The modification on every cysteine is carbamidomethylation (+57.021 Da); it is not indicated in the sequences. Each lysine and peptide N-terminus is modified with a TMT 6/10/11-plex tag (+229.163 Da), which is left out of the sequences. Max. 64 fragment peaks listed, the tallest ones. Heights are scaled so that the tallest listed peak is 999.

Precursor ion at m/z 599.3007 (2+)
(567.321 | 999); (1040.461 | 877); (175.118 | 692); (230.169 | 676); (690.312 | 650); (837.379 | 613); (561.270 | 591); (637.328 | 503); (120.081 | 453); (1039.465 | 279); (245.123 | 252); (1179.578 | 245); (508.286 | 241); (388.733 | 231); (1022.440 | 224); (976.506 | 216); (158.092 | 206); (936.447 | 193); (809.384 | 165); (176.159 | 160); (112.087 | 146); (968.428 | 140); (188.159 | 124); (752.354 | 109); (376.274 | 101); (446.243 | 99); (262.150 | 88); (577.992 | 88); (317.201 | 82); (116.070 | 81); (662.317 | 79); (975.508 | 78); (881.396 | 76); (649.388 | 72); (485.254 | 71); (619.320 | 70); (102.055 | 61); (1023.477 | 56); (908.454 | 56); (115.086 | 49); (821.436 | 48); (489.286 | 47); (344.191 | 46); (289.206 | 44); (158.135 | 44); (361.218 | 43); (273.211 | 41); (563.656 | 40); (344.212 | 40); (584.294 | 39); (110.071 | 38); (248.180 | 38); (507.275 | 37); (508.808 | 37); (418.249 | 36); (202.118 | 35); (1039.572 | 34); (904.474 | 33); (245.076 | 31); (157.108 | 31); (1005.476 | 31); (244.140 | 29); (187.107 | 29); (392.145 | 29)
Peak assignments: 175.118 y1+, 230.169 whole tag, 690.312 b4+, 837.379 b5+, 561.270 b3+, 637.328 y5+, 120.081 F immonium, 245.123 y2-NH3+, 508.286 y4+, 158.092 y1-NH3+, 936.447 b6+, 809.384 a5+, 112.087 R-NH3 immonium, 752.354 y6+, 446.243 b2+, 262.150 y2+, 317.201 b1+, 662.317 a4+, 881.396 y7+, 619.320 y5-H2O+, 102.055 E immonium, 1023.477 b7+, 908.454 a6+, 344.191 y3-NH3+, 289.206 a1+, 361.218 y3+, 418.249 a2+, 245.076 internal ED, 157.108 y1-H2O+, 1005.476 b7-H2O+, 244.140 y2-H2O+, 187.107 internal VS, 392.145 internal DEF
Candidate: SEDEFVSR
Reliability: very strong
Mods: only the fixed ones
Molecular formula: C48[13C]4H81N12[15N]O19
Precursor mass error: -0.6 ppm
Bonds covered: 7 of 7
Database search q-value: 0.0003
Protein match: C-type lectin domain-containing protein (NEMVEDRAFT_v1g66344, A7RGE2)
Location: 43-50
Organism: Nematostella vectensis
Observed mass: 1196.587 Da
Order taken from the database: none

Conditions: The specimen is from Nematostella vectensis. The sample: material: decellularized mesoglea (extracellular matrix). Cleavage enzyme: trypsin. Mass spectrometer used: Q Exactive.